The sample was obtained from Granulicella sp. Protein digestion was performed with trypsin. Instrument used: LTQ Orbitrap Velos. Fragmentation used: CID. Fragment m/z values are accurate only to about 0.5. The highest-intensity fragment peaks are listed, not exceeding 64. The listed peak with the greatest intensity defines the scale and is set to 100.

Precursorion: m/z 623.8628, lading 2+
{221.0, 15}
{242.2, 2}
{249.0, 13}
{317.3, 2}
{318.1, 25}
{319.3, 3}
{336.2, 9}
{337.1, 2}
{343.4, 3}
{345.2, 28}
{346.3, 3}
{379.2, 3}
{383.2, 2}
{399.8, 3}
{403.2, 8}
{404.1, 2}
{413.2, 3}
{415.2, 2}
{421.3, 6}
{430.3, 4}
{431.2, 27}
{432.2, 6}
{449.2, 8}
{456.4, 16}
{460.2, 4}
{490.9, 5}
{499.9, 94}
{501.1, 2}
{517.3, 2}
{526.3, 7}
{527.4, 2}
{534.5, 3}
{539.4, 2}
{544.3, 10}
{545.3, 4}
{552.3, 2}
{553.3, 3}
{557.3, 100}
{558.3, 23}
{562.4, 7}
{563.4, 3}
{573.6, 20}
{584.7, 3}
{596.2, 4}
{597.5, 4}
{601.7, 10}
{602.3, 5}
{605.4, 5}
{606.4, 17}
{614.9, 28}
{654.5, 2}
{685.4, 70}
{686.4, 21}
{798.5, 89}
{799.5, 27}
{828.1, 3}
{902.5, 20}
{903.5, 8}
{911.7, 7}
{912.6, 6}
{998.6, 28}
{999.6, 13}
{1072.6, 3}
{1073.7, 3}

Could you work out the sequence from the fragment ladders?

At charge 2+, a precursor m/z of 623.8628 gives a neutral mass of 1245.711 Da.

y-ion series, C-terminus onward, starting at 19.018 (water plus a proton):
y ion 345.2: +326.2 = maybe Y + Y
y ion 460.2: +115.0 = D
y ion 557.3: +97.1 = P
y ion 685.4: +128.1 = K/Q
y ion 798.5: +113.1 = L/I
y ion 911.7: +113.2 = L/I
y ion 998.6: +86.9 = S
From the final y ion to the full peptide (MH+): 248.1 = a gap, perhaps F + T, or M(+15.99) + T

Reading from the N-terminal end, the b series starts at a proton (1.007):
b2 249.0: +248.0 = a gap, perhaps F + T, or M(+15.99) + T
b3 336.2: +87.2 = S
b4 449.2: +113.0 = L/I
b5 562.4: +113.2 = L/I
b ion 902.5: +340.1 = a gap, left open
b ion 1072.6: +170.1 = a gap, perhaps A + V, or G + L/I
From the last b ion to the whole peptide (MH+, less water): 156.1 = R

These steps get as far as {248.0}SLL(K/Q)PD{170.1}R, leaving the gaps open. I and L are not distinguished.

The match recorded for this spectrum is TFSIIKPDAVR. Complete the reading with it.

248.0: TF, 248.116 by calculation
170.1: AV, 170.106 by calculation
Peptide mass: 1245.708 Da (calculated).

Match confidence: 99%
Fragment matches: a2 (221.0), b2 (249.0), b3-H2O (318.1), b3 (336.2), y6^2+ (343.4), y3 (345.2), y7^2+ (399.8), a4 (421.3), b4-H2O (431.2), b4 (449.2), y8^2+ (456.4), y4 (460.2), y9^2+ (499.9), b5-H2O (544.3), b5-H2O 13C (545.3), y5 (557.3), y5 13C (558.3), b5 (562.4), b5 13C (563.4), y10^2+ (573.6), precursor-H2O^2+ (614.9), y6 (685.4), y6 13C (686.4), y7 (798.5), y7 13C (799.5), b8 (902.5), b8 13C (903.5), y8 (911.7), y8 13C (912.6), y9 (998.6), y9 13C (999.6), b10 (1072.6)